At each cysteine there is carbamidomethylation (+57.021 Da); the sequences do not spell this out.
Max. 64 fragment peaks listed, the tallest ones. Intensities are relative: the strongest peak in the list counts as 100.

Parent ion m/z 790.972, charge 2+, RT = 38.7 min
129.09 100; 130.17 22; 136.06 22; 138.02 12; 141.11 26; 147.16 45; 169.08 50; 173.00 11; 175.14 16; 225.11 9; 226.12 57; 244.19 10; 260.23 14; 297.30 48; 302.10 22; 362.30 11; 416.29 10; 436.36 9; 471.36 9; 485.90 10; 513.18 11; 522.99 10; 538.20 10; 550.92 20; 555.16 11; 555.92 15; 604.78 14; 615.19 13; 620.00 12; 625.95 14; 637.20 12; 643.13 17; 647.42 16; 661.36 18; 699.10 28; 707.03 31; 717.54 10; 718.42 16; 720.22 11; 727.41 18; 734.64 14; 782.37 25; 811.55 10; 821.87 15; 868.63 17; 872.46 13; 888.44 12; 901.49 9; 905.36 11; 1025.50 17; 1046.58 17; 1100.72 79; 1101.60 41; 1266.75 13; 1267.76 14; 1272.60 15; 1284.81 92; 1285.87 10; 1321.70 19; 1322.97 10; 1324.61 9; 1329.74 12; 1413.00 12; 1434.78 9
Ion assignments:
y1-H2O	129.09
y11	1284.81
y9	1100.72
b2	169.08
b3	297.30
y1	147.16
y9 isotope	1101.60
y12^2	707.03
a2	141.11
y9^2	550.92
b12	1321.70
y11^2	643.13
y2	260.23
y11-NH3	1267.76
y11-H2O	1266.75
y12	1413.00
y11 isotope	1285.87
b13	1434.78
Leading candidate: APKPSTIRDELLIK [0.99]
Molecular formula: C71H125N19O21
Calculated monoisotopic mass: 1579.9297 Da
Matched intensity: 49%
Source protein: PadR-like family transcriptional regulator (MSMEI_6427, I7FVB3)
Precursor neutral mass: 1579.929 Da

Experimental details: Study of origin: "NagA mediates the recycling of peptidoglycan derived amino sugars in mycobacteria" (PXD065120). Sample species: Mycolicibacterium smegmatis. Sample details: material: whole cells; medium: Middlebrook 7H9; time: mid-exponential phase (OD600 0.8); genotype: wild type. Proteolysis was carried out with trypsin. Analysis was carried out on Orbitrap Fusion. MS2 resolution: low (0.5 m/z tolerance).